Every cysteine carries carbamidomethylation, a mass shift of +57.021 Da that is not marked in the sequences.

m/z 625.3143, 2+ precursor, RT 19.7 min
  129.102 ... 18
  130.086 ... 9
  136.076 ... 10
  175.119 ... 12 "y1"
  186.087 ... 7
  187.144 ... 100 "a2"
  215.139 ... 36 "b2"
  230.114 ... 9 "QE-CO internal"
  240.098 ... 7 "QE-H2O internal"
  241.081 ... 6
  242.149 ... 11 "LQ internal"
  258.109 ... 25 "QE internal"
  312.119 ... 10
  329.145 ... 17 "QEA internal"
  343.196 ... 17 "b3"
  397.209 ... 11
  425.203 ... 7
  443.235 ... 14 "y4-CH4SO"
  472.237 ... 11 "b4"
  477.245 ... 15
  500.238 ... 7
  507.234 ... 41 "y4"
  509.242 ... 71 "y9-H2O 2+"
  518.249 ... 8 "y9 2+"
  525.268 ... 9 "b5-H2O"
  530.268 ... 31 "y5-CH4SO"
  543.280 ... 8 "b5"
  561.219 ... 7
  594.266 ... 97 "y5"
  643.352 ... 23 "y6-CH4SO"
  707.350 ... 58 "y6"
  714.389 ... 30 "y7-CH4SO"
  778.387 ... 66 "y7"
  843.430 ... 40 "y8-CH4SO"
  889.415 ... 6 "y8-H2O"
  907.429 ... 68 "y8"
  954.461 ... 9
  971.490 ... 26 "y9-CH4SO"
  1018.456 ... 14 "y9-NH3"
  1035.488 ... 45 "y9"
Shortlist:
1) TLQEALSGM(+15.99)QR (confident)
Modifications: oxidation on M9 | Matched intensity: 89% | Measured neutral mass: 1248.614 Da

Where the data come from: The protease here was trypsin. Spectra were acquired by HCD fragmentation.